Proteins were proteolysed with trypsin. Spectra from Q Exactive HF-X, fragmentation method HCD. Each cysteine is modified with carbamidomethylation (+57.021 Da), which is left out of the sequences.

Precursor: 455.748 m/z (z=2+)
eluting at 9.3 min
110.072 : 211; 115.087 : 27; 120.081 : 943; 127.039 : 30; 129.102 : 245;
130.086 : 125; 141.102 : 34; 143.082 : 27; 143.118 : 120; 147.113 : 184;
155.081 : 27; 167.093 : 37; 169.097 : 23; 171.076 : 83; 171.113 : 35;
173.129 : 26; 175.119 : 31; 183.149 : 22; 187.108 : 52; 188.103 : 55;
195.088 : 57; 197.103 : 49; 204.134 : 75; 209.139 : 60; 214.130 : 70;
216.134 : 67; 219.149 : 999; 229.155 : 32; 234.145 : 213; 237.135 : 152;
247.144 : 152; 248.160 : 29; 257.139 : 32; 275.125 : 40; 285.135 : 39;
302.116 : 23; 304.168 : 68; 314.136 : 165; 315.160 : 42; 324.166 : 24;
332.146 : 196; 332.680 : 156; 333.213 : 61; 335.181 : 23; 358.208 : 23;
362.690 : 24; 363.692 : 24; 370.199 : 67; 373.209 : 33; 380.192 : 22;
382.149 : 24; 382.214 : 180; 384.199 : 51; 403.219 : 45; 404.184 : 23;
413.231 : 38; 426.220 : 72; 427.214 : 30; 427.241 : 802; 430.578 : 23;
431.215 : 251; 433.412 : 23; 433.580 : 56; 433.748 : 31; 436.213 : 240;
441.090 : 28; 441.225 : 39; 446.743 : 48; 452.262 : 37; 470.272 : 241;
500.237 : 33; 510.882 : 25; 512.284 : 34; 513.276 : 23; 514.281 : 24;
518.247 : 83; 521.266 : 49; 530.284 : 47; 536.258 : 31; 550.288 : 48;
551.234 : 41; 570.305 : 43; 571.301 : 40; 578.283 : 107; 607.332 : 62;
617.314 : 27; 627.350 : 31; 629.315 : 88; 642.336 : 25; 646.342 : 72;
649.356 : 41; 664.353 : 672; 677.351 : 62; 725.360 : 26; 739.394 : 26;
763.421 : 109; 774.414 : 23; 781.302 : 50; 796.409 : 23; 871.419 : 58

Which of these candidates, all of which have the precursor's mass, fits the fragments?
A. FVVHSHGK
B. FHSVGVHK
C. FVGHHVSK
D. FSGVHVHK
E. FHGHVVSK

The answer is C, FVGHHVSK.

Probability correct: 99%
Assigned peaks: 147.11 = y1, 234.15 = y2, 333.21 = y3, 470.27 = y4, 607.33 = y5, 664.35 = y6, 332.68 = y6^2, 763.42 = y7, 382.21 = y7^2, 247.14 = b2, 304.17 = b3, 441.23 = b4, 578.28 = b5, 677.35 = b6, 129.10 = y1-H2O, 130.09 = y1-NH3, 216.13 = y2-H2O, 452.26 = y4-H2O, 646.34 = y6-H2O, 324.17 = y6-NH3^2, 373.21 = y7-H2O^2, 219.15 = a2, 413.23 = a4, 550.29 = a5, 649.36 = a6, 446.74 = precursor-H2O^2, 167.09 = int GH-CO, 169.10 = int VS-H2O, 187.11 = int VS, 195.09 = int GH, 209.14 = int HV-CO, 237.14 = int HV, 275.13 = int HH, 332.15 = int GHH, 431.22 = int VGHH, 110.07 = H immonium, 120.08 = F immonium